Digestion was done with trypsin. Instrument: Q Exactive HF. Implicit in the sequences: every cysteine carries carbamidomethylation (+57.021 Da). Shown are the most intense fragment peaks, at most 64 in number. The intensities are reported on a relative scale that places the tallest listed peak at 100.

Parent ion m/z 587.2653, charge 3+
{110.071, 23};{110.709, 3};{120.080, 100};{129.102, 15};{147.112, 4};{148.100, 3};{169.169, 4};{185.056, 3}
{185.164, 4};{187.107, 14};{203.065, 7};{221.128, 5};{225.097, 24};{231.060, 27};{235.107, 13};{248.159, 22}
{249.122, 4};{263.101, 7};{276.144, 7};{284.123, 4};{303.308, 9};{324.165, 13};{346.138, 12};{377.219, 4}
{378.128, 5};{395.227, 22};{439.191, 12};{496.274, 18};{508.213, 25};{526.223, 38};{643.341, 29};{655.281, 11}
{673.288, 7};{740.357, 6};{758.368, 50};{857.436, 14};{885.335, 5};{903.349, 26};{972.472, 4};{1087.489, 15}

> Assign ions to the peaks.
y1 147.112
y2 248.159
y3 395.227
y4 496.274
y5 643.341
y6 758.368
y7 857.436
y9 1087.489
b2 225.097
b3 324.165
b4 439.191
b5 526.223
b6 673.288
b8 903.349
y1-H2O 129.102
y3-H2O 377.219
y6-H2O 740.357
b5-H2O 508.213
b6-H2O 655.281
b8-H2O 885.335
internal DS-H2O 185.056
internal SV 187.107
internal DS 203.065
internal FT-CO 221.128
internal DD 231.060
internal SF 235.107
internal FT 249.122
internal FD 263.101
internal FDD 378.128
imm H 110.071
imm F 120.080

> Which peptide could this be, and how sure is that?
HSVDSFDDVDFTFTK
Certainty: 99%

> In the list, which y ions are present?
y1, y2, y3, y4, y5, y6, y7 and y9.

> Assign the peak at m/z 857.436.
What appears at m/z 857.436 is y7, namely the last 7 residues (VDFTFTK), charge 1+.